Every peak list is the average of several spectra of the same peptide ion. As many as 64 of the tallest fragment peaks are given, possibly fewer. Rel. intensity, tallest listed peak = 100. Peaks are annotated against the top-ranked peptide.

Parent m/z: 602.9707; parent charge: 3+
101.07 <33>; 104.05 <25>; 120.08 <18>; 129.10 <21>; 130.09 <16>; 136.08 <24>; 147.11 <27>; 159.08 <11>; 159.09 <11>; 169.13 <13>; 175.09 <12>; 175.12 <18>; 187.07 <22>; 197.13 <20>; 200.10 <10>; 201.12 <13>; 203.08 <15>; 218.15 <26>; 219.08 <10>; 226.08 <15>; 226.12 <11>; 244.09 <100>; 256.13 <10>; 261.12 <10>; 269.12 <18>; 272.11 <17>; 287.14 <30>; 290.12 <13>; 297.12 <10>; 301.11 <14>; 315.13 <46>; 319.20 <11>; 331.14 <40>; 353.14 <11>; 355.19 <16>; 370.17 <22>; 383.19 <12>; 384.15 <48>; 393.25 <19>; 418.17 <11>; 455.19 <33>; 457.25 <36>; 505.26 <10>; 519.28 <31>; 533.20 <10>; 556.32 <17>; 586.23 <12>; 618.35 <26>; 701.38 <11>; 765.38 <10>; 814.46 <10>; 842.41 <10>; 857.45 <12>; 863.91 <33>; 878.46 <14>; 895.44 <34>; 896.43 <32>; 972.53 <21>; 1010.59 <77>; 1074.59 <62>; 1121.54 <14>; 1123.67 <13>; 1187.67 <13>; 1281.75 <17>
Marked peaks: 104.05: imm(M) | 129.10: y1-H2O | 130.09: y1-NH3 | 147.11: y1 | 159.08: a2 | 187.07: b2 | 201.12: y2-NH3 | 218.15: y2 | 226.08: b3-H2O | 244.09: b3 | 287.14: a4 | 297.12: b4-H2O | 315.13: b4 | 383.19: y7^2 | 457.25: int PVLM(ox) | 519.28: y5 | 556.32: int PVLM(ox)V | 618.35: y6 | 701.38: y7-CH4SO | 765.38: y7 | 814.46: y8-CH4SO | 878.46: y8 | 1010.59: y10-CH4SO | 1074.59: y10 | 1123.67: y11-CH4SO | 1187.67: y11 | 1281.75: y13-CH4SO
First choice: ADGAM(ox)SALPVLM(ox)VTAEAK
Confidence: very likely, 90%
Other candidates: ADGAMSALP(ox)VLM(ox)VTAEAK, long shot, 5%
Mods: oxidation on M5 and oxidation on M12
Calculated mass: 1805.8903 Da
From protein: Chemotaxis protein CheY (cheY, P0AE67)
Position in protein: 74-91
Residues whose order the peaks leave open: A1-D2, M5-A7, P9-V10, T14-E16

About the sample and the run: The sample was obtained from Escherichia coli. Tandem mass spectra were obtained by HCD.